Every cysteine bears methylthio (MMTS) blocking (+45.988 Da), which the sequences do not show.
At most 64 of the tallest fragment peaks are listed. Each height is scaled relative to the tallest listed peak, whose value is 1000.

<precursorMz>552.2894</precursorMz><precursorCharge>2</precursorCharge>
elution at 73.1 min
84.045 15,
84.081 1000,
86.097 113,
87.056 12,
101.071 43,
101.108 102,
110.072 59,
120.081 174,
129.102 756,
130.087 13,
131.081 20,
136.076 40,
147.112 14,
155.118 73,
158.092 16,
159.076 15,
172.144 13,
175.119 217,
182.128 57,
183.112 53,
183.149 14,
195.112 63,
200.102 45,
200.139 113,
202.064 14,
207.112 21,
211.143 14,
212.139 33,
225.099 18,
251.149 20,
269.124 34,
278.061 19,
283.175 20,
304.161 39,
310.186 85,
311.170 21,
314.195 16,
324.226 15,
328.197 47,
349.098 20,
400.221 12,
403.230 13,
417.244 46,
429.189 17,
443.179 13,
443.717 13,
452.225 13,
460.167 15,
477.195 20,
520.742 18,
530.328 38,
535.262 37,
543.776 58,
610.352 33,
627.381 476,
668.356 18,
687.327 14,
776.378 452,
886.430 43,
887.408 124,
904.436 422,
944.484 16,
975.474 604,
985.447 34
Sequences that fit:
- KAQCPIIER (prob. 0.99)
Modifications: only the fixed ones
Formula: C46H82N14O13S2
Calculated monoisotopic mass: 1102.5627 Da
Intensity explained: 74%
Cleavages seen: 8 of 8
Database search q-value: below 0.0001
Protein: Small ribosomal subunit protein uS7 (RPS5, P26783)
Location: 84-92
Taxon: Saccharomyces cerevisiae
Residues whose order the peaks leave open: none
Fragment ions: 84.081 is immonium K-NH3, 975.474 is y(8)+, 627.381 is y(5)+, 776.378 is y(6)+, 904.436 is y(7)+, 175.119 is y(1)+, 887.408 is y(7)-NH3+, 86.097 is immonium L/I, 200.139 is b(2)+, 101.108 is a(1)+, 310.186 is b(3)-H2O+, 543.776 is precursor-NH3++, 182.128 is b(2)-H2O+, 183.112 is b(2)-NH3+, 328.197 is b(3)+, 417.244 is y(3)+, 200.102 is int AQ, 886.430 is y(7)-H2O+, 101.071 is immonium Q, 304.161 is y(2)+, 530.328 is y(4)+, 610.352 is y(5)-NH3+, 311.170 is b(3)-NH3+, 477.195 is b(4)+, 349.098 is int AQC, 278.061 is int QC, 314.195 is y(5)++, 158.092 is y(1)-NH3+, 84.045 is immonium E-H2O, 460.167 is b(4)-NH3+, 324.226 is int PII, 211.143 is int PI, 183.149 is int PI-CO, 687.327 is b(6)+, 172.144 is a(2)+, 443.717 is y(7)-H2O++, 400.221 is y(3)-NH3+

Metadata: The sample was obtained from Saccharomyces cerevisiae. The study tests an affinity resin built from a high-affinity ubiquitin-binding domain (OtUBD) for enriching ubiquitylated proteins from budding yeast lysates. One experiment compares OtUBD resin with a control resin under native and denaturing lysis. A second compares OtUBD-enriched ubiquitylomes of wild-type yeast with E3 ligase deletion strains (bre1Δ, pib1Δ) by label-free quantitation. Sample details: material: whole cell lysate, affinity pulldown eluate; medium: YPD; time: mid-exponential phase. Protease used: trypsin. Measurements were performed with Q Exactive as the instrument.